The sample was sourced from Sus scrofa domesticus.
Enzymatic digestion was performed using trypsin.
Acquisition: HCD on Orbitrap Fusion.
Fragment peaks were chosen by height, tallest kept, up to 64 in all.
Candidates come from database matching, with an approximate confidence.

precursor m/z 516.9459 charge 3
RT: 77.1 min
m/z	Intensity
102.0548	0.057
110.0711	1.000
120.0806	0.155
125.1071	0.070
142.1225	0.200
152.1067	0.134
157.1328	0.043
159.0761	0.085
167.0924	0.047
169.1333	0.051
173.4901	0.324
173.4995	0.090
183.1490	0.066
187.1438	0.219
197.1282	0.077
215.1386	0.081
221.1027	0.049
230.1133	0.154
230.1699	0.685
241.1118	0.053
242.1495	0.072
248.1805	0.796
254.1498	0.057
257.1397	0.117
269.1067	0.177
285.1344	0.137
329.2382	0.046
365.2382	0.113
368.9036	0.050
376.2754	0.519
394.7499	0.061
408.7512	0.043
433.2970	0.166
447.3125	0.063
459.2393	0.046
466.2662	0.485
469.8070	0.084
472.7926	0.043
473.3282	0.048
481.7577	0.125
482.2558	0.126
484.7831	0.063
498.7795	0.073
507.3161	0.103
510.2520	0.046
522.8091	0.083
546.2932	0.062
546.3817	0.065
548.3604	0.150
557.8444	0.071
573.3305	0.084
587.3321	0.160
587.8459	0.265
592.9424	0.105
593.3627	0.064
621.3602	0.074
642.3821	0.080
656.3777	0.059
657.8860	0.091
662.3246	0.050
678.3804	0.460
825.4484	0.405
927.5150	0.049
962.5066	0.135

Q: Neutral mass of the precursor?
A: A neutral mass of 1547.816 Da follows from (m/z − 1.00728) × 3.

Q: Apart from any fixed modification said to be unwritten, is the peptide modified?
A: Yes. Modification list: a TMT 6/10/11-plex tag on K12.

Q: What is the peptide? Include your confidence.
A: LTGAIMHFGNMK[TMT6plex] (confidence 99%)

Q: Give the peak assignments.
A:
110.07,imm. H
230.17,tag ion
376.28,y1
678.38,y4
825.45,y5
187.14,a2
120.08,imm. F
230.11,int(TGA)
962.51,y6
482.26,y6^2+ isotope
481.76,y6^2+
507.32,y2
215.14,b2
197.13,b2-18
621.36,y3
242.15,int(GAI)
254.15,b3-18

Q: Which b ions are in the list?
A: b2.